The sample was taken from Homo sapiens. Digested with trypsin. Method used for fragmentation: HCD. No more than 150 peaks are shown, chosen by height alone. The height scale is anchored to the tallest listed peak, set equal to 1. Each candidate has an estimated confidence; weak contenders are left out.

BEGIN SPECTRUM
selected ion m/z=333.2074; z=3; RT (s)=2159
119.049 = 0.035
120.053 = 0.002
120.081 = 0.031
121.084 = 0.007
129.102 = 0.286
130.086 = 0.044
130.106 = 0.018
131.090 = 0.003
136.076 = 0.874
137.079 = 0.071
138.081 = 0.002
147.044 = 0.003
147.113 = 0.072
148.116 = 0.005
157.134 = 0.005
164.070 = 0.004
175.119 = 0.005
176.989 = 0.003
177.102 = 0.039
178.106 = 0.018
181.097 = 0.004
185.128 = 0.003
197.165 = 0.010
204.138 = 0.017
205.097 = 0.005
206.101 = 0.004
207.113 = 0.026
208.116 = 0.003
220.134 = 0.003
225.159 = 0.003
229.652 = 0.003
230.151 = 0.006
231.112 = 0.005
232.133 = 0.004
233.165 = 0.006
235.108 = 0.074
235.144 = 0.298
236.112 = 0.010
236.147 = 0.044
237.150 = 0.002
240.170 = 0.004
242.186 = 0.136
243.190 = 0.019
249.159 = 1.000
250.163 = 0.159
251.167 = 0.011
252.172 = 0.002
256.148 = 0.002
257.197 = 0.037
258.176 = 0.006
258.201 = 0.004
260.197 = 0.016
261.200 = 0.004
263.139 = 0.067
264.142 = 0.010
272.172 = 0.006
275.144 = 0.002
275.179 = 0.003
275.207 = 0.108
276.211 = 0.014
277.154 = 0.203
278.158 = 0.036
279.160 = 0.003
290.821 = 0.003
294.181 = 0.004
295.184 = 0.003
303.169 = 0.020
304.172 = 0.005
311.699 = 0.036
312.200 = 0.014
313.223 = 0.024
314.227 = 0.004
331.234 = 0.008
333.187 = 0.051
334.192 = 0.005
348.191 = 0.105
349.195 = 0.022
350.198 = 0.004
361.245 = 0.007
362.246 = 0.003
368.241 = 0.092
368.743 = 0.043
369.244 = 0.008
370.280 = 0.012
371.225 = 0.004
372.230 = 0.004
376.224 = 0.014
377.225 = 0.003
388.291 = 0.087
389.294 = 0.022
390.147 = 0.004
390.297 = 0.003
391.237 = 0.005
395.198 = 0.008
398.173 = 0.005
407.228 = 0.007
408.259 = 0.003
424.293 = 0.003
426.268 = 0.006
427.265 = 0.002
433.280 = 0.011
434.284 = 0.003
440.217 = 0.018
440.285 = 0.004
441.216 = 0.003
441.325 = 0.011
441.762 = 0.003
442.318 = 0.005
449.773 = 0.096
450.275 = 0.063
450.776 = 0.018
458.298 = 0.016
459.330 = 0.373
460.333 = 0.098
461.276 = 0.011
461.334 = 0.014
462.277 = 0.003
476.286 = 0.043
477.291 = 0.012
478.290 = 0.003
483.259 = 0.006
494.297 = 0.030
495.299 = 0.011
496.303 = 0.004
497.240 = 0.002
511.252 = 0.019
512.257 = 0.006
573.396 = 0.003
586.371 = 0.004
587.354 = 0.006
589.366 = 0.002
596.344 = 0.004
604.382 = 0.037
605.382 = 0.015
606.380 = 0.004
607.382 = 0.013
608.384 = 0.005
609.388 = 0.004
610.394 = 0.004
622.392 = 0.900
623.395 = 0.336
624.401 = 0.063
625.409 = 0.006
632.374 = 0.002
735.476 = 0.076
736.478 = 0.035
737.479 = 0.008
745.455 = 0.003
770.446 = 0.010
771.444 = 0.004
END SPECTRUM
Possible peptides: {"VYIYALKK": "high, 99%"}
Calculated monoisotopic mass: 996.6008 Da
Mass error: -0.4 ppm
Residues the ladder does not order: none
Marked peaks:
147.113: y1
275.207: y2
388.291: y3
459.330: y4
622.392: y5
311.699: y5²⁺
735.476: y6
368.241: y6²⁺
449.773: y7²⁺
263.139: b2
376.224: b3
129.102: y1-H2O
130.086: y1-NH3
257.197: y2-H2O
370.280: y3-H2O
235.144: a2
157.134: internal-AL-CO
185.128: internal-AL
207.113: internal-YA-CO
235.108: internal-YA
242.186: internal-LK
249.159: internal-YI-CO
277.154: internal-YI
313.223: internal-ALK
348.191: internal-IYA
440.217: internal-YIY
461.276: internal-IYAL
476.286: internal-YALK
511.252: internal-YIYA
136.076: immonium Y
130.106: y1-H2O+i
131.090: y1-NH3+i
137.079: immonium Y+i
138.081: immonium Y+2i
148.116: y1+i
208.116: internal-YA-CO+i
236.112: internal-YA+i
236.147: a2+i
237.150: a2+2i
243.190: internal-LK+i
250.163: internal-YI-CO+i
251.167: internal-YI-CO+2i
252.172: internal-YI-CO+3i
258.201: y2-H2O+i
264.142: b2+i
276.211: y2+i
278.158: internal-YI+i
279.160: internal-YI+2i
312.200: y5²⁺+i
314.227: internal-ALK+i
349.195: internal-IYA+i
350.198: internal-IYA+2i
368.743: y6²⁺+i
369.244: y6²⁺+2i
377.225: b3+i
389.294: y3+i
390.297: y3+2i
450.275: y7²⁺+i
450.776: y7²⁺+2i
460.333: y4+i
461.334: y4+2i
462.277: internal-IYAL+i
477.291: internal-YALK+i
478.290: internal-YALK+2i
512.257: internal-YIYA+i
623.395: y5+i
624.401: y5+2i
625.409: y5+3i
736.478: y6+i
737.479: y6+2i